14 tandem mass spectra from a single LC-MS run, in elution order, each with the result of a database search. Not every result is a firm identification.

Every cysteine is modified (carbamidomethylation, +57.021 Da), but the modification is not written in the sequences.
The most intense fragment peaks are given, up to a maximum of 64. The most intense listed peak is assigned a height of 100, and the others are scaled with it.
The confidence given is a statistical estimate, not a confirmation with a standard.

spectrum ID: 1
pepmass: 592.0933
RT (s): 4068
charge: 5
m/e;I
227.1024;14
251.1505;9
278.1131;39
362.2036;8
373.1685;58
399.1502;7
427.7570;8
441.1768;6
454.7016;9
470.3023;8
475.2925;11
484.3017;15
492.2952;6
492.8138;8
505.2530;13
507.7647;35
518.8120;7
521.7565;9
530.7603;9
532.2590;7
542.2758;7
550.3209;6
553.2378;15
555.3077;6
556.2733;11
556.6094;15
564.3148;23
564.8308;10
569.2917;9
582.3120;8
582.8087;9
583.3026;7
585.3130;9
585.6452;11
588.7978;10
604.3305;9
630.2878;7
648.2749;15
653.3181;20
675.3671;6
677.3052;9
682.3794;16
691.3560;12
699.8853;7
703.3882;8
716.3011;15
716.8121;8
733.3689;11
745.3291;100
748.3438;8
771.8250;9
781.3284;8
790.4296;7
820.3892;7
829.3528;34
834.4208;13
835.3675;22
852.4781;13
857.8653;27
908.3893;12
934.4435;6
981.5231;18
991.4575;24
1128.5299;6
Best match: KTGKPIAASLCIGPEGDMHGVSAGDCAVR at M+2
Reliability: 0.99
Mods: only the fixed ones; Explained intensity: 29%; Precursor neutral mass: 2955.430 Da (M+2 peak)
Identified fragments:
399.15,PEGD internal
427.76,b9^2
475.29,b10-H2O^2
484.30,b10^2
505.25,y4
553.24,y16^3
555.31,b11-H2O^2
564.31,b11^2
630.29,y12^2
677.31,y6
716.30,y14^2
748.34,y7
771.83,y15-H2O^2
829.35,y16^2
835.37,y8
857.87,y17^2
934.44,y9
991.46,y10
1128.53,y11

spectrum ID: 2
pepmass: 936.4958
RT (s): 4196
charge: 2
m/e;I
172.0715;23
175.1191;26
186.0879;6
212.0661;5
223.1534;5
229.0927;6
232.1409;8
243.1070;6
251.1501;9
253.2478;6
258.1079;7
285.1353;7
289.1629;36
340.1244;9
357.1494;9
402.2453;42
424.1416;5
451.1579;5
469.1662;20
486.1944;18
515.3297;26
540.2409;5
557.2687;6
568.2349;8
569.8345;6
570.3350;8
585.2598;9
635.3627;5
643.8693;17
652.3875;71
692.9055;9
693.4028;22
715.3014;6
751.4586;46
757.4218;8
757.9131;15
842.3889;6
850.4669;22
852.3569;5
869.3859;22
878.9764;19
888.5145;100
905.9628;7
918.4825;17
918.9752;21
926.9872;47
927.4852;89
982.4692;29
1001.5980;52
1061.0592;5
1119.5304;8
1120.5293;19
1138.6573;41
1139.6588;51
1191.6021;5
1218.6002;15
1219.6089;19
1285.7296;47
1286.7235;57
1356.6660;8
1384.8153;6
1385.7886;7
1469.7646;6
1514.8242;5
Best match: NGGQEVFHLHVHILGGR at M+2
Reliability: 0.99
Mods: none; Explained intensity: 85%; Precursor neutral mass: 1870.977 Da (M+2 peak)
Identified fragments:
172.07,b2
175.12,y1
186.09,GQ internal
212.07,b3-NH3
223.15,HL-CO internal
229.09,b3
232.14,y2
243.11,GGQ internal
251.15,HL internal
258.11,QE internal
285.14,FH internal
289.16,y3
340.12,b4-NH3
357.15,b4
402.25,y4
469.17,b5-NH3
486.19,b5
515.33,y5
557.27,a6
568.23,b6-NH3
569.83,y10^2
570.34,y10^2+i
585.26,b6
635.36,y6-NH3
652.39,y6
692.91,y12^2
693.40,y12^2+i
715.30,b7-NH3
751.46,y7
757.42,y13^2
852.36,b8-NH3
869.39,b8
888.51,y8
926.99,p-NH3^2
927.49,p-NH3^2+i
982.47,b9
1001.60,y9
1119.53,b10
1120.53,b10+i
1138.66,y10
1139.66,y10+i
1218.60,b11
1219.61,b11+i
1285.73,y11
1286.72,y11+i

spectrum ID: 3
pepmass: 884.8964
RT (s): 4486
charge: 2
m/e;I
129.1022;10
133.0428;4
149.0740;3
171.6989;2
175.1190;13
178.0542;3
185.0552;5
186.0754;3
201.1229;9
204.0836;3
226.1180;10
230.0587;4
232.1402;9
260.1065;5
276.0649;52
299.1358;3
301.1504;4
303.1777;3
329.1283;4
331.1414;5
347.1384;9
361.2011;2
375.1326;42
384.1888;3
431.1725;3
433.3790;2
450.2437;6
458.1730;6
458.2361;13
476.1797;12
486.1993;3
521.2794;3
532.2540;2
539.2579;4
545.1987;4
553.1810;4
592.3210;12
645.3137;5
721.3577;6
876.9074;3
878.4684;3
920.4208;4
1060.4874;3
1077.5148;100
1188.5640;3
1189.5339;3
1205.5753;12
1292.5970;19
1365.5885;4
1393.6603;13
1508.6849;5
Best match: CDVTSQPQMEAAFQR at M+1
Reliability: 0.99
Mods: only the fixed ones; Explained intensity: 76%; Precursor neutral mass: 1767.778 Da (M+1 peak)
Identified fragments:
133.04,a1
175.12,y1
201.12,VT internal
226.12,QP internal
260.11,QM internal
276.06,b2
303.18,y2
347.14,a3
375.13,b3
450.24,y3
458.17,b4-H2O
476.18,b4
486.20,PQME internal
521.28,y4
539.26,y9^2
545.20,b5-H2O
592.32,y5
721.36,y6
1060.49,y9-NH3
1077.51,y9
1188.56,y10-NH3
1205.58,y10
1292.60,y11
1393.66,y12

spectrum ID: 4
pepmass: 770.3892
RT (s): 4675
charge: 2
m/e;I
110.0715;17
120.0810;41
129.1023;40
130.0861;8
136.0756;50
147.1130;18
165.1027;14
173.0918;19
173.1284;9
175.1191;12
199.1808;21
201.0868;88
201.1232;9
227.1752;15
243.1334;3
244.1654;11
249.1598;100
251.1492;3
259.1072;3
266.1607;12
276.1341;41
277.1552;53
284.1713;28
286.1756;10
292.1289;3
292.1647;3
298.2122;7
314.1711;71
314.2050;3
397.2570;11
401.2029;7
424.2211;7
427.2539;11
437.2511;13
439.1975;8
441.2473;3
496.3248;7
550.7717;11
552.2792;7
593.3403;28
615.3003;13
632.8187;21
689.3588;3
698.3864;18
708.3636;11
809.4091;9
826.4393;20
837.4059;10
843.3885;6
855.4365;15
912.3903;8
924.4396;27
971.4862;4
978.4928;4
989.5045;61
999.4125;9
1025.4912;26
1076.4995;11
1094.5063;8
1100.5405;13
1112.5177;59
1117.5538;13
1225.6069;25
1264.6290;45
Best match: AEILSTSEDGVYVR at M+1
Reliability: 0.99
Mods: none; Explained intensity: 37%; Precursor neutral mass: 1538.764 Da (M+1 peak)
Identified fragments:
136.08,imm(Y)
173.09,a2
175.12,y1
201.09,b2
286.18,a3
314.17,b3
314.21,ILS internal
427.25,b4
437.25,y3
593.34,y5
708.36,y6
837.41,y7
924.44,y8
1025.49,y9
1094.51,y10-H2O
1112.52,y10
1225.61,y11

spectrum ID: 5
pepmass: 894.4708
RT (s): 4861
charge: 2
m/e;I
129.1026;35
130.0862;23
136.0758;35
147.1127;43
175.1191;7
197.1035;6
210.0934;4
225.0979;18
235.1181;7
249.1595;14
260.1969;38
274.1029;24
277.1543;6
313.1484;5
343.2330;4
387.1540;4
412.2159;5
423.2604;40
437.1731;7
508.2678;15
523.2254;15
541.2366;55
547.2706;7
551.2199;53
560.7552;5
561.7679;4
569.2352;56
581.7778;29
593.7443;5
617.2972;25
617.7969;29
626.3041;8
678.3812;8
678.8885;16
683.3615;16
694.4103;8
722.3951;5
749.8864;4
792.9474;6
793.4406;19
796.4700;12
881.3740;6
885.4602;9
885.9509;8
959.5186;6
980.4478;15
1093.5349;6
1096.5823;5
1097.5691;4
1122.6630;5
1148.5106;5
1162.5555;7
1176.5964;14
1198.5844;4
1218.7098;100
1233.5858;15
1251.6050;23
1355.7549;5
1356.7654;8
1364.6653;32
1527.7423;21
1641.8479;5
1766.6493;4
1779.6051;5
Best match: SDAASHPSQVLSAIYIK at M+1
Reliability: 0.99
Mods: none; Explained intensity: 81%; Precursor neutral mass: 1786.927 Da (M+1 peak)
Identified fragments:
129.10,y1-H2O
130.09,y1-NH3
136.08,imm(Y)
147.11,y1
197.10,SH-CO internal
225.10,SH internal
235.12,HP internal
249.16,IY-CO internal
260.20,y2
274.10,b3
277.15,IY internal
313.15,PSQ internal
412.22,PSQV internal
423.26,y3
541.24,a6
547.27,b11^2
551.22,b6-H2O
569.24,b6
581.78,b12-H2O^2
617.30,b13-H2O^2
617.80,b13-NH3^2
626.30,b13^2
678.38,y12^2
678.89,y12^2+i
694.41,y6
792.95,y15^2
881.37,b9
885.46,p-NH3^2
980.45,b10
1093.53,b11
1162.56,b12-H2O
1218.71,y11
1233.59,b13-H2O
1251.61,b13
1355.75,y12
1356.77,y12+i
1364.67,b14
1527.74,b15

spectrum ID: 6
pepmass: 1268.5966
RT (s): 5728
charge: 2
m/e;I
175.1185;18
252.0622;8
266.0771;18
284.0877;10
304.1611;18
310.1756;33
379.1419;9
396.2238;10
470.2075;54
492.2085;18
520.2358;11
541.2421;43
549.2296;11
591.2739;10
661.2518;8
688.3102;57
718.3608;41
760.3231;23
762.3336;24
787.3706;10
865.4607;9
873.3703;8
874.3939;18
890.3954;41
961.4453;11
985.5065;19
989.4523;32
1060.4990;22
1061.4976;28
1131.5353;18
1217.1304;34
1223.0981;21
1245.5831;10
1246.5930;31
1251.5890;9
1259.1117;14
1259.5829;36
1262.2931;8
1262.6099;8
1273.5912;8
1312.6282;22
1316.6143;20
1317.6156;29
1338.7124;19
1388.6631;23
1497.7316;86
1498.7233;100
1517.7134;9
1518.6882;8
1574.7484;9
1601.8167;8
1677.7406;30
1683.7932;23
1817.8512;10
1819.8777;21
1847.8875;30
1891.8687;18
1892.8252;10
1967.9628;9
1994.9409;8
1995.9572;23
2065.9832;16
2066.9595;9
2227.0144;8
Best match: TVAAATQ[+0.9840]TLCEAANAAVQGNASEER at M+2
Reliability: 0.60
Alternatives: TVAAATQTLCEAANAAVQGNASEER at M+3 (prob. 0.15); TVAAATQTLCEAAN[+0.9840]AAVQGNASEER at M+2 (prob. 0.10)
Precursor neutral mass: 2535.179 Da (M+2 peak)
Identified fragments (best match):
175.12,y1
304.16,y2
396.22,b5-H2O
520.24,y4
591.27,y5
762.33,y7
873.37,y8-NH3
890.40,y8
1060.50,y10
1061.50,y10+i
1131.54,y11
1245.58,y12
1246.59,y12+i
1316.61,y13
1317.62,y13+i

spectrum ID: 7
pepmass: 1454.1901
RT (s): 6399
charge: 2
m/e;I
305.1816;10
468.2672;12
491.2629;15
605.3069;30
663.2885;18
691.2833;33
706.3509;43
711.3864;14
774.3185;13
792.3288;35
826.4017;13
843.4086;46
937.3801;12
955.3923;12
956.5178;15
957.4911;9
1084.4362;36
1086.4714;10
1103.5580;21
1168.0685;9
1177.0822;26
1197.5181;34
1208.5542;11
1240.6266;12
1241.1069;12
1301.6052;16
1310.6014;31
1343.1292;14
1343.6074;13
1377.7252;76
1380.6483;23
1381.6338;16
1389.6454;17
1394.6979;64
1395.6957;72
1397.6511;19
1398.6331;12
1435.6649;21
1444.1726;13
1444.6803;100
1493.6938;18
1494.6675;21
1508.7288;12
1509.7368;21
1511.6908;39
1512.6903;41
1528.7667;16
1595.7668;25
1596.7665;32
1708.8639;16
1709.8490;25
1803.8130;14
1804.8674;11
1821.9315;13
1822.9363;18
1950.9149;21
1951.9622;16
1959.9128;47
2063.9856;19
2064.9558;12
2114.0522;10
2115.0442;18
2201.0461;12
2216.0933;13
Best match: DYFGAHTYELLSN[+0.9840]PGHFIHTNWTGK at M+1
Reliability: 0.70
Alternatives: DYFGAHTYELLSNPGHFIHTNWTGK at M+2 (prob. 0.20)
Precursor neutral mass: 2906.366 Da (M+1 peak)
Identified fragments (best match):
305.18,y3
491.26,y4
605.31,y5
663.29,a6
691.28,b6
706.35,y6
774.32,b7-H2O
792.33,b7
843.41,y7
937.38,b8-H2O
955.39,b8
1084.44,b9
1103.56,y9
1168.07,y20-H2O^2
1177.08,y20^2
1197.52,b10
1208.55,b21^2
1240.63,y10
1241.11,y22^2
1301.61,b22^2
1310.60,b11
1343.13,b23-H2O^2
1343.61,b23-NH3^2
1380.65,b24^2
1394.70,y12
1395.70,y12+i
1397.65,b12
1444.68,p-H2O^2
1494.67,b13-H2O
1509.74,y13
1512.69,b13
1596.77,y14
1709.85,y15
1803.81,b16
1822.94,y16
1951.96,y17
2063.99,b18
2115.04,y18
2201.05,b19
2216.09,y19

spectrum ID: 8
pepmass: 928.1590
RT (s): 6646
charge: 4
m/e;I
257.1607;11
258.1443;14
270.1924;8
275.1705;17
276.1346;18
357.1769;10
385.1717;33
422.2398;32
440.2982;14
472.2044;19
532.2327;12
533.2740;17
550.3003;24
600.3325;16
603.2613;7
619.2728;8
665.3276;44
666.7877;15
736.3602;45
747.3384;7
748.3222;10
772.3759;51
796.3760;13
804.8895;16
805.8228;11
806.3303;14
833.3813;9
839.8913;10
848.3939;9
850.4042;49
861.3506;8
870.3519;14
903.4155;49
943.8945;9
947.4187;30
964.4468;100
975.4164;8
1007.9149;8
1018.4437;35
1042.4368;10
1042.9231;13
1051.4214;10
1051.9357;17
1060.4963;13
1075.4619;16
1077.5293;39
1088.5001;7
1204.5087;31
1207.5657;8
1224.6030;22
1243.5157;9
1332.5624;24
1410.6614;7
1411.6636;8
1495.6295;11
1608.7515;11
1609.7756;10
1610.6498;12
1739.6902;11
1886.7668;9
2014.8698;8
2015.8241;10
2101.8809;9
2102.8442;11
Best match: LRGLCGDMN[+0.9840]GEQYDEFQSPTGEFLNNADQFQK
Reliability: 0.99
Mods: deamidation on N9; Explained intensity: 88%; Precursor neutral mass: 3708.607 Da
Identified fragments:
257.16,y2-H2O
258.14,y2-NH3
270.19,b2
275.17,y2
276.13,FQ internal
385.17,PTGE internal
422.24,y3
440.30,b4
533.27,y4-NH3
550.30,y4
600.33,b5
665.33,y5
666.79,b12^2
736.36,y6
748.32,b13^2
772.38,b7
796.38,y14-NH3^2
804.89,y14^2
805.82,b14^2
806.33,b14^2+i
833.38,y7-NH3
839.89,y15-NH3^2
848.39,y15^2
850.40,y7
861.35,b15-H2O^2
870.35,b15^2
903.42,b8
943.89,b16^2
947.42,y8-NH3
964.45,y8
1007.91,b17^2
1018.44,b9
1042.44,b18-H2O^2
1042.92,b18-NH3^2
1051.42,b18^2
1060.50,y9-NH3
1075.46,b10
1077.53,y9
1204.51,b11
1207.57,y10-NH3
1224.60,y10
1243.52,b22^2
1332.56,b12
1410.66,y12
1411.66,y12+i
1495.63,b13
1608.75,y14
1610.65,b14
1739.69,b15
1886.77,b16

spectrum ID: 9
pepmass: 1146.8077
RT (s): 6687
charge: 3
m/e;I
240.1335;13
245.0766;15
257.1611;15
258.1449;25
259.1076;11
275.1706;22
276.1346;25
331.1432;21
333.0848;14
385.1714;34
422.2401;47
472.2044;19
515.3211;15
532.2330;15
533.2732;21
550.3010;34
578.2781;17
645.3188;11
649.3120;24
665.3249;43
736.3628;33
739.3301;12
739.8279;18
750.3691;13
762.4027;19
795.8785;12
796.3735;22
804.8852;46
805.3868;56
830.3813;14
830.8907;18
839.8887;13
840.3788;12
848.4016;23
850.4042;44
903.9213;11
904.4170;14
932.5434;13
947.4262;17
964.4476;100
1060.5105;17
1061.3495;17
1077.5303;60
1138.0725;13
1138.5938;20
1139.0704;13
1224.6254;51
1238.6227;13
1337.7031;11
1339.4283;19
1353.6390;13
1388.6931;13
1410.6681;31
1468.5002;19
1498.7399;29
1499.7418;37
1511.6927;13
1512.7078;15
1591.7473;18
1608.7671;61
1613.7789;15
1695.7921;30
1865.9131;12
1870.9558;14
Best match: GLCGDM[+15.9949]N[-17.0265]GEQYDEFQSPTGEFLNNADQFQK
Reliability: 0.45
Alternatives: GLCGDM[+15.9949]NGEQ[-17.0265]YDEFQSPTGEFLNNADQFQK (prob. 0.20); GLCGDM[+15.9949]NGEQYDEFQ[-17.0265]SPTGEFLNNADQFQK (prob. 0.05); something else (prob. 0.30)
Precursor neutral mass: 3437.401 Da
Identified fragments (best match):
245.08,DE internal
257.16,y2-H2O
258.14,y2-NH3
275.17,y2
276.13,FQ internal
331.14,b3
333.08,CGD internal
385.17,PTGE internal
422.24,y3
533.27,y4-NH3
550.30,y4
665.32,y5
736.36,y6
795.88,y14-H2O^2
796.37,y14-NH3^2
804.89,y14^2
805.39,y14^2+i
839.89,y15-NH3^2
848.40,y15^2
850.40,y7
903.92,y16-NH3^2
904.42,y16-NH3^2+i
947.43,y8-NH3
964.45,y8
1060.51,y9-NH3
1077.53,y9
1353.64,y11
1410.67,y12
1468.50,b13
1591.75,y14-NH3
1608.77,y14
1695.79,y15

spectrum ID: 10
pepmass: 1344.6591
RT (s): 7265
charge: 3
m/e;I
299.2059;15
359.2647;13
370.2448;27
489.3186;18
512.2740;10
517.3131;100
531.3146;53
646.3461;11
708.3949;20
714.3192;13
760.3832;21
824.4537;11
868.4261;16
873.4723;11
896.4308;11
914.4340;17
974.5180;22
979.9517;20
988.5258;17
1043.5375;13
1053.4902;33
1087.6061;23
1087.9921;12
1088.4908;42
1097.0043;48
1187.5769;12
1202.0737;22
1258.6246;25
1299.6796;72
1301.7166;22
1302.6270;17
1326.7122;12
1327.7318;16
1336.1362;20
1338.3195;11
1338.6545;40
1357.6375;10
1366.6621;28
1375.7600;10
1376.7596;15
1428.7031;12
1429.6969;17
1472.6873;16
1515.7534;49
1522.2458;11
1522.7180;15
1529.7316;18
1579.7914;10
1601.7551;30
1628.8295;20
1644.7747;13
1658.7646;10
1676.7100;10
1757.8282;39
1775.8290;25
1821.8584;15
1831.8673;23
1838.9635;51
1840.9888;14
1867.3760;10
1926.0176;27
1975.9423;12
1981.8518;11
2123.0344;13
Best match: KGIAFPTCISVNNCVCHFSPLLSEPDITLNDGDLVK at M+1
Reliability: 0.99
Mods: only the fixed ones; Explained intensity: 70%; Precursor neutral mass: 4030.955 Da (M+1 peak)
Identified fragments:
299.21,b3
359.26,y3
370.24,b4
489.32,a5
517.31,b5
531.31,y5
646.35,y6
760.38,y7
873.47,y8
974.52,y9
979.95,b17^2
988.53,b9
1053.49,b18^2
1087.61,y10
1087.99,b19-H2O^2
1088.49,b19-NH3^2
1097.00,b19^2
1202.07,b21^2
1258.62,b22^2
1299.68,y12
1338.32,p-H2O^3
1338.65,p-NH3^3
1357.64,b24-H2O^2
1366.66,b24^2
1428.70,y13
1429.70,y13+i
1472.69,b26^2
1515.75,y14
1522.25,y27^2
1628.83,y15
1644.77,b15-NH3
1658.76,y29^2
1757.83,y31^2
1821.86,b16
1838.96,y17
1926.02,y18

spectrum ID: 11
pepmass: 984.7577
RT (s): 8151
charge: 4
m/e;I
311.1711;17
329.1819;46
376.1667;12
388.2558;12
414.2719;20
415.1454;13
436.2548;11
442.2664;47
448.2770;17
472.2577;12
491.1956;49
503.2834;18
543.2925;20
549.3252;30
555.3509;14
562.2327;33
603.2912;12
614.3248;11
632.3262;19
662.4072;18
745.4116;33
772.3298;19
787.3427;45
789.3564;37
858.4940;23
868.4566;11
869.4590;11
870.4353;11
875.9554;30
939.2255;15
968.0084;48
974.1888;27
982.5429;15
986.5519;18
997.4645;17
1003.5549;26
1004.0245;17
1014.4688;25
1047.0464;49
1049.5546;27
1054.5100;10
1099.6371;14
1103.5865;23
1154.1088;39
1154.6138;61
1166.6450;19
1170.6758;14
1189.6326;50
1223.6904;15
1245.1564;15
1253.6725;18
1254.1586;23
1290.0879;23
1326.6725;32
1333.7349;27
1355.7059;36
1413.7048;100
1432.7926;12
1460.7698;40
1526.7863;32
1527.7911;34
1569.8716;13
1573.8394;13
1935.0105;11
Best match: LNPFMDAPQPIGFQATISAPHMHVYALQILEDQLK at M+2
Reliability: 0.99
Mods: none; Explained intensity: 54%; Precursor neutral mass: 3935.002 Da (M+2 peak)
Identified fragments:
376.17,PFM internal
388.26,y3
436.25,PQPI internal
472.26,b4
491.20,PFMD internal
503.28,y4
543.29,PIGFQ internal
562.23,PFMDA internal
603.29,b5
614.32,y5-H2O
632.33,y5
745.41,y6
772.33,b7-NH3
789.36,b7
858.49,y7
968.01,y16^2
974.19,y26^3
986.55,y8
1014.47,b9
1047.05,y18^2
1099.64,y9
1103.59,y19^2
1154.11,y20^2
1154.61,y20^2+i
1170.68,y10
1189.63,y21^2
1245.16,y22-NH3^2
1253.67,y22^2
1333.73,y11
1355.71,y24^2
1432.79,y12
1460.77,y26^2
1569.87,y13
1935.01,y16

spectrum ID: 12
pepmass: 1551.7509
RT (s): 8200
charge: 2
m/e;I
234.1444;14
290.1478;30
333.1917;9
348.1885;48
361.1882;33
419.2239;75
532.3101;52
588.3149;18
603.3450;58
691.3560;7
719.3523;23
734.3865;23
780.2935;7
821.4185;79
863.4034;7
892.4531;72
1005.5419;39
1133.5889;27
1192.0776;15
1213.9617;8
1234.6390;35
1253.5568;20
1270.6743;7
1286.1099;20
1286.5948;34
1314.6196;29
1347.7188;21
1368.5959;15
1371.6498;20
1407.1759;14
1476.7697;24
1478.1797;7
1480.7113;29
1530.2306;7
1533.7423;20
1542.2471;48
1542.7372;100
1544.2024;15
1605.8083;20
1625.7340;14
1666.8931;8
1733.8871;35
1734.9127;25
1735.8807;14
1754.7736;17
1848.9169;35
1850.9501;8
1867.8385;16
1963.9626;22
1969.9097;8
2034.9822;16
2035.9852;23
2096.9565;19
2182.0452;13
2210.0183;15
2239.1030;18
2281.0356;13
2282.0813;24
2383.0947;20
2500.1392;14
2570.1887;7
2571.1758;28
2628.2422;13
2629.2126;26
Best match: AAFALGGMGSGFADDKEELTQLASMALANSK at M+1
Reliability: 0.99
Mods: none; Explained intensity: 81%; Precursor neutral mass: 3101.487 Da (M+1 peak)
Identified fragments:
234.14,y2
290.15,b3
333.19,a4
348.19,y3
361.19,b4
419.22,y4
532.31,y5
588.31,b7
603.35,y6
691.36,a8
719.35,b8
734.39,y7
821.42,y8
863.40,b10
892.45,y9
1005.54,y10
1133.59,y11
1192.08,y23^2
1234.64,y12
1253.56,b14
1286.11,y25^2
1314.62,y26^2
1347.72,y13
1368.60,b15
1476.77,y14
1478.18,b30^2
1542.25,p-H2O^2
1542.74,p-NH3^2
1605.81,y15
1625.73,b17
1733.89,y16
1754.77,b18
1848.92,y17
1867.84,b19
1963.96,y18
2034.98,y19
2035.99,y19+i
2096.96,b21
2182.05,y20
2210.02,b22
2239.10,y21
2281.04,b23
2570.19,b26
2571.18,y25
2628.24,y26

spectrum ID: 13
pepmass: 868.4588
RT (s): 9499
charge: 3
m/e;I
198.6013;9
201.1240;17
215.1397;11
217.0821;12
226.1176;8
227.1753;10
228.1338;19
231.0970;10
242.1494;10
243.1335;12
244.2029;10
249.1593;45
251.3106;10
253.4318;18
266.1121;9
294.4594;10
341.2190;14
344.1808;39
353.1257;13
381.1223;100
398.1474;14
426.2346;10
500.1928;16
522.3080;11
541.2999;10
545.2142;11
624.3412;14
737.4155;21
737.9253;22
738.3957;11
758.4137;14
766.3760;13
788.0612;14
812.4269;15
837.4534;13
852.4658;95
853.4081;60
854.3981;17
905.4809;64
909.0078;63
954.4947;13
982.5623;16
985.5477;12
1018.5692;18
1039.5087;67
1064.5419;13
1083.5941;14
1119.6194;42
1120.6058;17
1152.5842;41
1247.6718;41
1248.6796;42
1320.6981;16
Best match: WINALDVAPDAGLLLSVSEDTFVR at M+2
Reliability: 0.90
Mods: none; Explained intensity: 25%; Precursor neutral mass: 2602.355 Da (M+2 peak)
Identified fragments:
242.15,AGL internal
522.31,y4
624.34,y11-H2O^2
766.38,y6
812.43,b7
853.41,y7
1039.51,y9
1152.58,y10
1247.67,y11-H2O
1248.68,y11-H2O+i

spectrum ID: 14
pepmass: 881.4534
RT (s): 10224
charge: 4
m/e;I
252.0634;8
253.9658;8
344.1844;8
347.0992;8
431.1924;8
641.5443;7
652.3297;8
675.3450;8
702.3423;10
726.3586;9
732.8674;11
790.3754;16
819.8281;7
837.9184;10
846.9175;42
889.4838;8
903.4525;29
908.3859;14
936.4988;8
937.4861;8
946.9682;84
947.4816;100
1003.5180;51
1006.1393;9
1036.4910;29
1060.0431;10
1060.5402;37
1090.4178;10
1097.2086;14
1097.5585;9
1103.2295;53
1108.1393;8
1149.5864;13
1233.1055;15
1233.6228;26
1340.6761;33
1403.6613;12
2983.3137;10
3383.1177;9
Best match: TIEEELKTICGEILSLLDDSLIKNSQSEESK at M+1
Reliability: 0.99
Mods: only the fixed ones; Explained intensity: 61%; Precursor neutral mass: 3521.784 Da (M+1 peak)
Identified fragments:
344.18,b3
347.10,CGE internal
675.35,y12^2
702.34,b12^2
732.87,y13^2
790.38,y14^2
837.92,y15-H2O^2
846.92,y15^2
903.45,y16^2
908.39,y8
936.50,y25^3
946.97,y17^2
1003.52,y18^2
1036.49,y9
1060.04,y19^2
1060.54,y19^2+i
1103.23,y29^3
1149.59,y10
1233.11,y22^2
1403.66,b12

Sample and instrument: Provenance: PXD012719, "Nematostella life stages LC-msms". Sample: Nematostella vectensis. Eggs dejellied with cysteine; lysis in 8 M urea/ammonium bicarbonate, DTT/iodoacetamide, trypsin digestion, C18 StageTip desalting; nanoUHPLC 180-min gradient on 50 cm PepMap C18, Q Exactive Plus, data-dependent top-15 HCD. Proteins were proteolysed with trypsin. MS2 fragmentation method: HCD.